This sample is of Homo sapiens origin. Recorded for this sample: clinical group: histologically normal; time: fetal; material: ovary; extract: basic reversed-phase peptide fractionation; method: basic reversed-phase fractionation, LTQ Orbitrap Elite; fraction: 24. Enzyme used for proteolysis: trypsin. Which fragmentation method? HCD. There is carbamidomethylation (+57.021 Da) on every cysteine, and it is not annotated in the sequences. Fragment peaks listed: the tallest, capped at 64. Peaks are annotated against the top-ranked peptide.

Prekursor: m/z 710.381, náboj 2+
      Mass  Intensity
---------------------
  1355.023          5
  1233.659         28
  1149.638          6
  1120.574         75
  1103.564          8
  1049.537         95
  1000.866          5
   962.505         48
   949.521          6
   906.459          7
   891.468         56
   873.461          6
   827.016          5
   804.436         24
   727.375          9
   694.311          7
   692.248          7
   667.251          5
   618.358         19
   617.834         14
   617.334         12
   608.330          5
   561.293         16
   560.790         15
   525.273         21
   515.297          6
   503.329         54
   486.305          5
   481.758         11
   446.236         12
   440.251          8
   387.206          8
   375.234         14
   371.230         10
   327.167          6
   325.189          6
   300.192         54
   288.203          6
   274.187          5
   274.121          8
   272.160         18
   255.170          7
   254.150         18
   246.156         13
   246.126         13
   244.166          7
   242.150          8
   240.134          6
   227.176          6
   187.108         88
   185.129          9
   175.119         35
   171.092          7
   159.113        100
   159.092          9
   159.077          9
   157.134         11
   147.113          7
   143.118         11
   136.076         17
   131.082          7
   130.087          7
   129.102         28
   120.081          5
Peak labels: 131.082 internal AS-CO, 157.134 internal LA-CO, 159.077 internal AS, 159.092 immonium W, 159.113 a_2, 175.119 y_1, 185.129 internal LA, 187.108 b_2, 254.150 internal LAS-H2O, 272.160 internal LAS, 274.187 y_2, 300.192 b_3, 371.230 b_4, 375.234 y_3, 440.251 b_5-H2O, 446.236 y_7^2, 481.758 y_8^2, 486.305 y_4-NH3, 503.329 y_4, 525.273 y_9^2, 560.790 y_10^2, 561.293 y_10^2 13C, 608.330 y_11-H2O^2, 617.334 y_11^2, 617.834 y_11^2 13C, 618.358 y_5, 804.436 y_6, 873.461 y_7-H2O, 891.468 y_7, 962.505 y_8, 1049.537 y_9, 1120.574 y_10, 1233.659 y_11
Sequence: SVLASASWDKTVR
Estimated probability: 99%
Chemical formula: C62H102N18O20
Backbone bonds with an ion: 11 of 12
Source protein: Periodic tryptophan protein 2 homolog (PWP2, Q15269)
Observed mass: 1418.747 Da